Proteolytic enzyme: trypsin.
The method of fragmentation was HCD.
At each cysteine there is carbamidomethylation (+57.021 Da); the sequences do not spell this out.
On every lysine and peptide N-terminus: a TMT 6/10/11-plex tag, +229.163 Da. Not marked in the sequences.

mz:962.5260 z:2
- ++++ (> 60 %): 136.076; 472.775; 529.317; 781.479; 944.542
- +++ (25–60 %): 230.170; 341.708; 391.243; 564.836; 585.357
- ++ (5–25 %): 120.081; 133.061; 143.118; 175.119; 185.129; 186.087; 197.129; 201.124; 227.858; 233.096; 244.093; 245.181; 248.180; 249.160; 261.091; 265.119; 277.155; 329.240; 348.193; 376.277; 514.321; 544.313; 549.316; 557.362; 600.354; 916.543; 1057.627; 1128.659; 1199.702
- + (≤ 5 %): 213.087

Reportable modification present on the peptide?
No reportable modification.

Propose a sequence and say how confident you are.
VGAGAPVYLAAVMEYLA
Est. probability: 0.99
Close rivals: none close

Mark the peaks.
imm(Y): 136.076
y2-H2O: 185.129
GAG internal: 186.087
PV internal: 197.129
tag ion: 230.170
ME-CO internal: 233.096
YL-CO internal: 249.160
ME internal: 261.091
YL internal: 277.155
b1: 329.240
y3-H2O: 348.193
b4: 514.321
PVYLA internal: 544.313
a5: 557.362
b5: 585.357
b7: 781.479
a8: 916.543
b8: 944.542
b9: 1057.627
b10: 1128.659
b11: 1199.702